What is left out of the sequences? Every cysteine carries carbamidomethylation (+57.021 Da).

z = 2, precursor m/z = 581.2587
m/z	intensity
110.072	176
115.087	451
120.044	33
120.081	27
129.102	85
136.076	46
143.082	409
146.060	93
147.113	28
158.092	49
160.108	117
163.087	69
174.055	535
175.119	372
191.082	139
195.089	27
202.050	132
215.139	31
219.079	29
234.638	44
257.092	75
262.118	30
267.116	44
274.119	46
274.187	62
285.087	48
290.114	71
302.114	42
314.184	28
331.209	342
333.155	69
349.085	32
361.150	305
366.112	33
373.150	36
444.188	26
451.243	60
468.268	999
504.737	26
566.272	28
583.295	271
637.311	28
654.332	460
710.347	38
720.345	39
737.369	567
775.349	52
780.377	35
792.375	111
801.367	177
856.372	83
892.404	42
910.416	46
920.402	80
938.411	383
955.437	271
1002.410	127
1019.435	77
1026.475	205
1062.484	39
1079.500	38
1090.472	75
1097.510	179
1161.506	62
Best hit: AAW[Dioxidation]M[Oxidation]ADHGVR
Confidence: 0.90
Other possibilities: none in contention
Mods: dioxidation on W3 and oxidation on M4; Chemical formula: C48H72N16O16S; Backbone bonds with an ion: 9 of 9; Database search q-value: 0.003; Residues whose order the peaks leave open: none
Annotation: 468.268 -> y4, 737.369 -> y7-CH4SO, 654.332 -> y6, 115.087 -> a2, 143.082 -> b2, 175.119 -> y1, 331.209 -> y3, 361.150 -> b3, 955.437 -> y8-CH4SO, 583.295 -> y5, 1026.475 -> y9-CH4SO, 801.367 -> y7, 110.072 -> Imm-H, 1002.410 -> y8-NH3, 1019.435 -> y8, 1090.472 -> y9, 290.114 -> int. AW[Dioxidation], 333.155 -> a3, 274.187 -> y2, 1161.506 -> precursor, 451.243 -> y4-NH3, 158.092 -> y1-NH3, 366.112 -> int. W[Dioxidation]M[Oxidation], 262.118 -> int. AW[Dioxidation]-CO, 219.079 -> int. M[Oxidation]A, 314.184 -> y3-NH3, 637.311 -> y6-NH3, 566.272 -> y5-NH3, 195.089 -> int. HG, 444.188 -> b4-CH4SO

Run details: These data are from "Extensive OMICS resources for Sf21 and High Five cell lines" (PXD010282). Species in the dataset: Spodoptera frugiperda and Trichoplusia ni. Experimental condition: strain: Sf21; material: cells; extract: tryptic peptides, high pH reversed-phase prefractionated; method: MaxQuant Andromeda peak list, HCD FTMS. Proteins were digested with trypsin. Processing: isotope clusters collapsed and converted to charge 1; other peaks left as measured.